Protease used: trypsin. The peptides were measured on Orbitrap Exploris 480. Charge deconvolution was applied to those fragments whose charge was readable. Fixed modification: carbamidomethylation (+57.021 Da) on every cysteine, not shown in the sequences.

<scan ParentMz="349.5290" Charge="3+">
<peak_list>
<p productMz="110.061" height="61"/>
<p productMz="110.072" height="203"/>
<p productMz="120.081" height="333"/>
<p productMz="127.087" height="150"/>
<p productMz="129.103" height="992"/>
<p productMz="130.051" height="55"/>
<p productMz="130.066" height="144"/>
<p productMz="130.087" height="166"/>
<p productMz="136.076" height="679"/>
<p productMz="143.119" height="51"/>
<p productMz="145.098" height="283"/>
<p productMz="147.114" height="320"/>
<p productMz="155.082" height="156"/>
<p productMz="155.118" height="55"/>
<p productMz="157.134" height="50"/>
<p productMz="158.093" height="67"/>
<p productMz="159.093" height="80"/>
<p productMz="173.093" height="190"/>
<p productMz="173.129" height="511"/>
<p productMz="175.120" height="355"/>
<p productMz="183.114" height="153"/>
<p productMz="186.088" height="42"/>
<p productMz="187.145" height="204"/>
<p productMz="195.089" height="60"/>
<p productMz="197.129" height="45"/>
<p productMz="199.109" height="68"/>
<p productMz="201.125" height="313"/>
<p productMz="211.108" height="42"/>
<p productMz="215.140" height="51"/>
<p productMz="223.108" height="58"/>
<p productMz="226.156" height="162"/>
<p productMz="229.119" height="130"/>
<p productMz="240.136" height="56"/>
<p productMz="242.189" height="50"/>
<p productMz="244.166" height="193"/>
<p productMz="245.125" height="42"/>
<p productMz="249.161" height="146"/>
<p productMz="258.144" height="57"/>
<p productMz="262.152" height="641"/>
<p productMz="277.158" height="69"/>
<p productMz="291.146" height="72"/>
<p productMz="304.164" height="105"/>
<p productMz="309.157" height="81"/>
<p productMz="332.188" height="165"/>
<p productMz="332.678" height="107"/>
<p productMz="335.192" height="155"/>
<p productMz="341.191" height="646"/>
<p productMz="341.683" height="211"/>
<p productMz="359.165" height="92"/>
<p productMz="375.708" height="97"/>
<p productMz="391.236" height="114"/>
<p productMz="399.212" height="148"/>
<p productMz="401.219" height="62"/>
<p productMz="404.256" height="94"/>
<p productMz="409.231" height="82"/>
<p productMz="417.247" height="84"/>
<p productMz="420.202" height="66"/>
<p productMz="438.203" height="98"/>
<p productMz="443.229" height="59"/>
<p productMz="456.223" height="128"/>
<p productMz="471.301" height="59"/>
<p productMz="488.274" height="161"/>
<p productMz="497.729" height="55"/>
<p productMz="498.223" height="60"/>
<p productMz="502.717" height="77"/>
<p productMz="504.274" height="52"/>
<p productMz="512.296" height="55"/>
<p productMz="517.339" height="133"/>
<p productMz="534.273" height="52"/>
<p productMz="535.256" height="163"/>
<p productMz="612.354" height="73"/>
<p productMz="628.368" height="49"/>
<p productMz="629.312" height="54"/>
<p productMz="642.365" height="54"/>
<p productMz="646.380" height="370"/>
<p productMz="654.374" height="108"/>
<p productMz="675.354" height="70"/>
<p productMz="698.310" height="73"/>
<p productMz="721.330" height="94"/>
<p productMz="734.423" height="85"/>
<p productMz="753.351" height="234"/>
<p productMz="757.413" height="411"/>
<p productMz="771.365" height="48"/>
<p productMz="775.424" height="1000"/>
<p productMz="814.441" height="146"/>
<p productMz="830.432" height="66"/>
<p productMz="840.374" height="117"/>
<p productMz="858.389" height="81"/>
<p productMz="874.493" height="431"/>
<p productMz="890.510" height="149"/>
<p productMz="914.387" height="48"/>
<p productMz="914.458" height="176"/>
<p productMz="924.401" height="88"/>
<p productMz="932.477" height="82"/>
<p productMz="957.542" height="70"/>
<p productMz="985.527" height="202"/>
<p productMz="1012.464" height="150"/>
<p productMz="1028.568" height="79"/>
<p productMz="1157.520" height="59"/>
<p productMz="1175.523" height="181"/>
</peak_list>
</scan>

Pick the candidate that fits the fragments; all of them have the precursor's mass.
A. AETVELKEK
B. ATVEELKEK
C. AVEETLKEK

The peptide is ATVEELKEK (B).

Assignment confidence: 99%
What each peak is:
129.103,y1-H2O
130.087,y1-NH3
145.098,a2
147.114,y1
155.082,b2-H2O
173.093,b2
244.166,a3
258.144,y2-H2O
404.256,y3
488.274,y8++
517.339,y4
628.368,y5-H2O
646.380,y5
757.413,y6-H2O
775.424,y6
874.493,y7